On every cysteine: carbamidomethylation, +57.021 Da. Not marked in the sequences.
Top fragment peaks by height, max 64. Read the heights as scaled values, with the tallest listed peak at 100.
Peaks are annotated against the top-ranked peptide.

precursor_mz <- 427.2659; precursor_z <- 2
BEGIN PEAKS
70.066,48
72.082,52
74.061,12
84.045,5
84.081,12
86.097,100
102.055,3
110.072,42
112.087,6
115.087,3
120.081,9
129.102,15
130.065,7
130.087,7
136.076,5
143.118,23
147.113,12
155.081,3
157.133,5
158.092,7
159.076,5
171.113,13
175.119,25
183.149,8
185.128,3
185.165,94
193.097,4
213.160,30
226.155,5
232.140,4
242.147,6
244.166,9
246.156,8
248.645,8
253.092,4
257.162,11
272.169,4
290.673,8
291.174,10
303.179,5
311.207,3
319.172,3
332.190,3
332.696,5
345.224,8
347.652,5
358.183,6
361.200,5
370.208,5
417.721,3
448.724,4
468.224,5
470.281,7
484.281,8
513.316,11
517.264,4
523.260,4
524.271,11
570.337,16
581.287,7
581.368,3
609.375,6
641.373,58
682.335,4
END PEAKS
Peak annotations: 175.119 is y1 +R, 232.140 is y2 +G, 303.179 is y3 +A, 513.316 is y5 +PI, 257.162 is y5++, 570.337 is y6 +G, 641.373 is y7 +A, 213.160 is b2 +VI, 158.092 is y1-NH3, 248.645 is y5-NH3++, 185.165 is a2, 155.081 is GP internal, 157.133 is IA-CO internal, 185.128 is IA internal, 70.066 is imm(P), 72.082 is imm(V), 86.097 is imm(L/I), 112.087 is imm(R-NH3)
Ranking:
#1 VIAGPIAGR | 99%
Modifications: none | Theoretical neutral mass: 852.5181 Da | Bond coverage: 6 of 8 | Neutral mass: 852.517 Da | Stretches of unproven order: V1-I2, P5-I6

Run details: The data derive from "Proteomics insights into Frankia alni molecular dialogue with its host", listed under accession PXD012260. The specimen is from Frankia alni ACN14a. The digesting enzyme was trypsin. Acquired on Q Exactive.